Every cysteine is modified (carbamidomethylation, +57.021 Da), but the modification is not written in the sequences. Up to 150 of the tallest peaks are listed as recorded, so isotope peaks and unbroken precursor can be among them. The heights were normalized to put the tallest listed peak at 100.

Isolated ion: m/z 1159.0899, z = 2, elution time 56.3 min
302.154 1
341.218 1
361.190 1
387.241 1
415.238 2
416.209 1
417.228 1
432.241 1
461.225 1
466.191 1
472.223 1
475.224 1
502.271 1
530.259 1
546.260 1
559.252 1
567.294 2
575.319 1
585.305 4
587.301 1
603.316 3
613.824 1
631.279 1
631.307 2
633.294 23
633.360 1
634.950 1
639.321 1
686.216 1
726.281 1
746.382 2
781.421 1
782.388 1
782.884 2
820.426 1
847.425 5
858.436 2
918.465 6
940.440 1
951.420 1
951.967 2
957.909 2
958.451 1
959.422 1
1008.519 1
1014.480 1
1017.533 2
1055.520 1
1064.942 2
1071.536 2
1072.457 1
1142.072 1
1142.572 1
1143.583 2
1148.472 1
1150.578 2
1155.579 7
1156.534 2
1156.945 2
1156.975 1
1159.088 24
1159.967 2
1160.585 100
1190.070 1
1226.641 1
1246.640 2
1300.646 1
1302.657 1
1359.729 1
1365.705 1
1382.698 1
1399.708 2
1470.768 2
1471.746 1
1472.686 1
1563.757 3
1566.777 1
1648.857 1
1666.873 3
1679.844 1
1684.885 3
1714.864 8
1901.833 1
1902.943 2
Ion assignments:
b3	302.154
y3	361.190
a4	387.241
b4	415.238
y4	475.224
b5	502.271
y5	546.260
a6	575.319
b6-H2O	585.305
b6	603.316
y6	633.294
y7	746.382
y8	847.425
y9	918.465
b9-H2O	940.440
y18 2+	951.967
b9	958.451
y19 2+	1008.519
y10	1017.533
b10	1071.536
precursor-NH3 2+	1150.578
precursor 2+	1159.088
y12	1246.640
b12	1300.646
y13	1359.729
b13-NH3	1382.698
b13	1399.708
b14	1470.768
y14-NH3	1471.746
b16-H2O	1666.873
b16	1684.885
y16	1714.864
y18	1902.943
Interpretation: AVMISTPEEITQVATISANGER [secure]
Mods: none; Share of listed intensity explained: 42%; Bonds covered: 14 of 21; Residues the ladder does not order: A1-M3, P7-E9, T11-Q12, G20-R22

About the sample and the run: In terms of species, the sample is from Arabidopsis thaliana. Protease for the digest: trypsin. Source instrument: maXis.